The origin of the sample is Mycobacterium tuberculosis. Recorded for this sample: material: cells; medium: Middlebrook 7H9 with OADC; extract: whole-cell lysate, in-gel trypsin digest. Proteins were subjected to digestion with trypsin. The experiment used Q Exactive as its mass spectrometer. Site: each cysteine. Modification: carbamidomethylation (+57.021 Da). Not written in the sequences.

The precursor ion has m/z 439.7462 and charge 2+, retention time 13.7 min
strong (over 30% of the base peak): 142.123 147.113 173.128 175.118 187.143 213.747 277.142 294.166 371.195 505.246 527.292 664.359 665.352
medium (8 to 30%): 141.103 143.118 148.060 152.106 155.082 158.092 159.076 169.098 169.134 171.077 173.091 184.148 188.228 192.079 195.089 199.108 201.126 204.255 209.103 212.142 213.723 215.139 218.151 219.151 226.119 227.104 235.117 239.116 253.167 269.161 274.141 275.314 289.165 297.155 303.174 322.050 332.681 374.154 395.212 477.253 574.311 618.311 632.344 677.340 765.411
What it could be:
1. LTHRPPSA (high, 95%)
Elemental formula: C38H63N13O11; Calculated mass: 877.4770 Da; Precursor mass error: +1.0 ppm; Intensity explained: 30%; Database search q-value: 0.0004; Source protein: Ribonuclease VapC2 (vapC2, P9WFB9); Organism: Mycobacterium tuberculosis
Annotation:
274.141  y3
371.195  y4
527.292  y5
664.359  y6
332.681  y6^2
765.411  y7
215.139  b2
303.174  b5^2
159.076  y2-H2O
187.143  a2